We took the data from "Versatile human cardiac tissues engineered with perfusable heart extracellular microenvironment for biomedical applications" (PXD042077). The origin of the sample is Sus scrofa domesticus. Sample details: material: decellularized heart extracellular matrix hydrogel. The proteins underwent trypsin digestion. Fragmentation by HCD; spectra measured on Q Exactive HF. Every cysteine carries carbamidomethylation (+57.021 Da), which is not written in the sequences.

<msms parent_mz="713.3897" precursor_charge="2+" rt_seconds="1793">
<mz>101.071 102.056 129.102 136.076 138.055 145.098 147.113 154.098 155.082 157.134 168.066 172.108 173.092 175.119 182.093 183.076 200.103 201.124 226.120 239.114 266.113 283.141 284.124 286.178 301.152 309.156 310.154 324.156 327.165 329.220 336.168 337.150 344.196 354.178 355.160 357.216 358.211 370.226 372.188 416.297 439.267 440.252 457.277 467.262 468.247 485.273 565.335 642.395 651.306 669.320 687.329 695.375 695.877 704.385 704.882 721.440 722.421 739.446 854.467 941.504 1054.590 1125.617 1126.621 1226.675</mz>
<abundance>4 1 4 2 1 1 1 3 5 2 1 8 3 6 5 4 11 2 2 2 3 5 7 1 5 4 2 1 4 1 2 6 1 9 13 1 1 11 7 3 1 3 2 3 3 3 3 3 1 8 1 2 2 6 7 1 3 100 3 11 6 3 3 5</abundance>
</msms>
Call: QATAISDPPELKR (0.99)
Modifications: none | Molecular formula: C61H104N18O21 | Calculated monoisotopic mass: 1424.7623 Da | Precursor mass error: +1.8 ppm | Bond coverage: 9 of 12 | Neutral mass: 1424.765 Da
Fragment matches:
101.071 → a1
102.056 → E immonium
145.098 → int AT-CO
155.082 → int AT-H2O
172.108 → a2
173.092 → int AT
175.119 → y1
182.093 → b2-H2O
183.076 → b2-NH3
200.103 → b2
201.124 → int IS
283.141 → b3-H2O
284.124 → b3-NH3
286.178 → int TAI
301.152 → b3
324.156 → int PPE
344.196 → a4
354.178 → b4-H2O
355.160 → b4-NH3
357.216 → int ATAI
370.226 → y6 2+
372.188 → b4
416.297 → y3
457.277 → a5
467.262 → b5-H2O
468.247 → b5-NH3
485.273 → b5
565.335 → int PPELK
642.395 → y5
669.320 → b7-H2O
687.329 → b7
704.385 → precursor-H2O 2+
704.882 → precursor-NH3 2+
721.440 → y6-H2O
722.421 → y6-NH3
739.446 → y6
854.467 → y7
941.504 → y8
1054.590 → y9
1125.617 → y10
1126.621 → y10 isotope
1226.675 → y11